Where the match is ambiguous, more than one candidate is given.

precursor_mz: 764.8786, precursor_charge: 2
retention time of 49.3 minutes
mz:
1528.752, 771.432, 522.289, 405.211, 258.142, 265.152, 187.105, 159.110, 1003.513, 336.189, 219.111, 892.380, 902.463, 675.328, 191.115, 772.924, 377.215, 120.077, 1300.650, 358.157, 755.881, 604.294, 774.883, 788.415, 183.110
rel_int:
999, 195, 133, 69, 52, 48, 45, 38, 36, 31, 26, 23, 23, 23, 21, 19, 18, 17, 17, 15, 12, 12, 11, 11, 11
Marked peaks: prec (1528.75) | y9 (1003.51) | y8 (902.46) | y6 (675.33) | y12 (1300.65) | b3 (358.16) | prec-H2O++ (755.88) | y5 (604.29) | y7 (788.42)
Matches:
1) EVEPATNLADDINK (confidence 90%)
Formula: C64H105N17O26; Backbone bonds with an ion: 7 of 13; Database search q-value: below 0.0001; Measured neutral mass: 1527.743 Da

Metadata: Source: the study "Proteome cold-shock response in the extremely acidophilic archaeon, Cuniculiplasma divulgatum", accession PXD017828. This sample is of Cuniculiplasma divulgatum origin. Conditions of this sample: strain: S5 (JCM 30642T); material: cells; medium: modified DSMZ medium 88. The digestion used trypsin.